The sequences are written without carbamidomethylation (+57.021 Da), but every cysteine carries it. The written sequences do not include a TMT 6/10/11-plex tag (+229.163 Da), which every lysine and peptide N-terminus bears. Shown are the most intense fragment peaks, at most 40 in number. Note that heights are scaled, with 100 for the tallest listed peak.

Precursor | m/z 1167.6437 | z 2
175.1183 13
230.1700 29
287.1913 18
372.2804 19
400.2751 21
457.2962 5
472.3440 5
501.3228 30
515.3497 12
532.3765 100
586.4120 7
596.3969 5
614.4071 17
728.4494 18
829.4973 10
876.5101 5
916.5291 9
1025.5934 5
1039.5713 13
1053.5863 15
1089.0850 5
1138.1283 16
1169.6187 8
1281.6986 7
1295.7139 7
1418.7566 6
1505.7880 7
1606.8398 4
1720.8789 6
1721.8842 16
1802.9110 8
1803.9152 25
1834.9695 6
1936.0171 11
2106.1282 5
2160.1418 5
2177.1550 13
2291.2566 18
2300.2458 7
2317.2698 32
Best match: GITINTSHIEYQTDKR
Confidence: confident
Modified residues: only the fixed ones | Error: -0.7 ppm | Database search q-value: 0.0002 | From protein: Elongation factor Tu (tuf, P64028) | Residues: 60-75 | Species: Staphylococcus aureus | Order not fixed by the main ion series: I9-E10, Q12-D14
Assigned peaks: 175.1183 y1, 532.3765 y2, 876.5101 y5, 1039.5713 y6, 1281.6986 y8, 1418.7566 y9, 1505.7880 y10, 1606.8398 y11, 1720.8789 y12, 287.1913 b1, 400.2751 b2, 501.3228 b3, 614.4071 b4, 728.4494 b5, 829.4973 b6, 916.5291 b7, 1053.5863 b8, 1295.7139 b10, 1802.9110 b14, 515.3497 y2-NH3, 596.3969 b4-H2O, 372.2804 a2, 586.4120 a4, 1025.5934 a8, 230.1700 tag ion

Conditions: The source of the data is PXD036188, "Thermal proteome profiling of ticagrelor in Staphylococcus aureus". Taxon: Staphylococcus aureus. Experimental condition: tmt mix: ticagrelor doses and temperatures (2D thermal proteome profiling). Enzyme used for proteolysis: trypsin. MS instrument: Q Exactive.